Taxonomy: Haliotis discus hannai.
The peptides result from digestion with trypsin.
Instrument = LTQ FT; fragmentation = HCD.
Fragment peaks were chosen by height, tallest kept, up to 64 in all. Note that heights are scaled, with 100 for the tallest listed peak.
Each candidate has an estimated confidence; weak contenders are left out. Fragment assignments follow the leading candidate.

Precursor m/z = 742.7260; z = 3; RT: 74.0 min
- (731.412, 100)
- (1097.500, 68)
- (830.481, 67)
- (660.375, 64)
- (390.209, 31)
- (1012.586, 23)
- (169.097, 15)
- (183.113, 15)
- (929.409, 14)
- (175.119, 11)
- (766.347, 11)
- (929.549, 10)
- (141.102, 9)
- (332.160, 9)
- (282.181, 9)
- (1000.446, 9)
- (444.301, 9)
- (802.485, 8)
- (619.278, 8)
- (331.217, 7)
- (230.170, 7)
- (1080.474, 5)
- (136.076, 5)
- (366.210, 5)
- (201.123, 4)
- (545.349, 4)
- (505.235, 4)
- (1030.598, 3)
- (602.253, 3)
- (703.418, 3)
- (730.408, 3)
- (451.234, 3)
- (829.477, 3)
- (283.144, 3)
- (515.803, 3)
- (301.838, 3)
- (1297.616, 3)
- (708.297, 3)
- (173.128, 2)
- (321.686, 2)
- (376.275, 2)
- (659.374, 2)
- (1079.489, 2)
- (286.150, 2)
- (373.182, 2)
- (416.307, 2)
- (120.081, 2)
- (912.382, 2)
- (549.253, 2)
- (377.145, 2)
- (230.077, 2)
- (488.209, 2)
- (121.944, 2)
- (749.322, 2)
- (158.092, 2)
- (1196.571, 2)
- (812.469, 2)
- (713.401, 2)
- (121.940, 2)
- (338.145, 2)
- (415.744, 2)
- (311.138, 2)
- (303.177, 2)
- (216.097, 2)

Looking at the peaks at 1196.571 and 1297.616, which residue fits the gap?
The gap is 101.045, which matches threonine (T), residue mass 101.048.

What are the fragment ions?
175.119 y1 | 303.177 y2 | 390.209 y3 | 505.235 y4 | 619.278 y5 | 766.347 y6 | 929.409 y7 | 1000.446 y8 | 1097.500 y9 | 549.253 y9++ | 1196.571 y10 | 1297.616 y11 | 331.217 b1 | 444.301 b2 | 545.349 b3 | 660.375 b4 | 731.412 b5 | 830.481 b6 | 929.549 b7 | 1030.598 b8 | 158.092 y1-NH3 | 286.150 y2-NH3 | 373.182 y3-NH3 | 488.209 y4-NH3 | 602.253 y5-NH3 | 749.322 y6-NH3 | 912.382 y7-NH3 | 1079.489 y9-H2O | 1080.474 y9-NH3 | 713.401 b5-H2O | 812.469 b6-H2O | 1012.586 b8-H2O | 416.307 a2 | 703.418 a5 | 802.485 a6 | 141.102 internal PA-CO | 169.097 internal PA | 173.128 internal VT-CO | 183.113 internal VT-H2O | 201.123 internal VT | 216.097 internal SQ | 230.077 internal ND | 283.144 internal YF-CO | 311.138 internal YF | 332.160 internal PAY | 377.145 internal FND | 708.297 internal PAYFND | 120.081 Imm-F | 136.076 Imm-Y | 230.170 intact tag

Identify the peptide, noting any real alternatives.
* (tmt)-TITDAVVTVPAYFNDSQR (prob. 99%)

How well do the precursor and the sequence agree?
Expected m/z 742.7250; deviation +1.4 ppm.

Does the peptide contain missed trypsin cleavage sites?
Missed sites: 0.

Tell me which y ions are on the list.
y1, y2, y3, y4, y5, y6, y7, y8, y9, y10 and y11.